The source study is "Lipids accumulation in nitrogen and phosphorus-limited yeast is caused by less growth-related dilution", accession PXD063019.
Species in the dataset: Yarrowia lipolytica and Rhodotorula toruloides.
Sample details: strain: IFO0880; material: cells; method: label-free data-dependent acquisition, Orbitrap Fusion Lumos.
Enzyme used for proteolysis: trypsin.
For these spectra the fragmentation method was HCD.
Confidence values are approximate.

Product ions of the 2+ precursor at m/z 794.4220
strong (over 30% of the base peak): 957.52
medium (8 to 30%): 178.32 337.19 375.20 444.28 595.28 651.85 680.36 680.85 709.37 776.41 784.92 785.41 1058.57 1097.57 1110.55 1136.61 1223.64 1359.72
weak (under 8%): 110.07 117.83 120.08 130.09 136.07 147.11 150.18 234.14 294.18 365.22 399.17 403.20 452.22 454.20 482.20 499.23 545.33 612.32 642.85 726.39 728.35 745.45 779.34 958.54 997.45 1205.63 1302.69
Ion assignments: 147.11 y1 | 294.18 y2 | 365.22 y3 | 1136.61 y10 | 680.85 y12^2+ | 709.37 y13^2+ | 452.22 b5 | 997.45 b10 | 499.23 b10^2+ | 1110.55 b11 | 1223.64 b12 | 612.32 b12^2+ | 130.09 y1-NH3 | 1205.63 b12-H2O | 785.41 precursor-H2O^2+ | 110.07 immonium H | 120.08 immonium F
Proposed peptide: AVGHSSTDELLIAFK, probability 0.98
Mods: none; Theoretical neutral mass: 1586.8304 Da; Precursor mass error: -0.6 ppm; Matched intensity: 31%; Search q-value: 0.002; Observed mass: 1586.829 Da; Residues whose order the peaks leave open: A1-V2, H4-S5, S6-L10
Probably mixed in: LNGPFTPDLSTPLSK/2 at m/z 793.92, with 234.14 y2 | 444.28 y4 | 545.33 y5 | 745.45 y7 | 957.52 y9 | 1058.57 y10 | 1302.69 y12 | 1359.72 y13